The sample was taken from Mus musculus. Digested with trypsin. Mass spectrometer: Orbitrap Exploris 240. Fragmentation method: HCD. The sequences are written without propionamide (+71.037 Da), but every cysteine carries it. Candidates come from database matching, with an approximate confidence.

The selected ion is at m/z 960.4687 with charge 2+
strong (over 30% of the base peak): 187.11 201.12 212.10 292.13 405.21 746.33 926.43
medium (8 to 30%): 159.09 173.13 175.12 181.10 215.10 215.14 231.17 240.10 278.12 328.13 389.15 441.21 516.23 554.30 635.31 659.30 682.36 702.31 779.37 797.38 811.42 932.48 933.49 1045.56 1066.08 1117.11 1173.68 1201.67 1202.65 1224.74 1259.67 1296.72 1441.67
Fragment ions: {"y2 +VL": 231.17, "b2 +YQ": 292.13, "b3 +L": 405.21, "b7": 797.38, "b8 +E": 926.43, "b7-H2O": 779.37}
Leading candidate: YQLYTGAEPTTSEFTVL
Certainty: high
Formula: C88H130N18O30; Calculated mass: 1918.9200 Da; Intensity explained: 25%; Organism: Mus musculus; Neutral mass: 1918.923 Da; Termini: one end was not made by the enzyme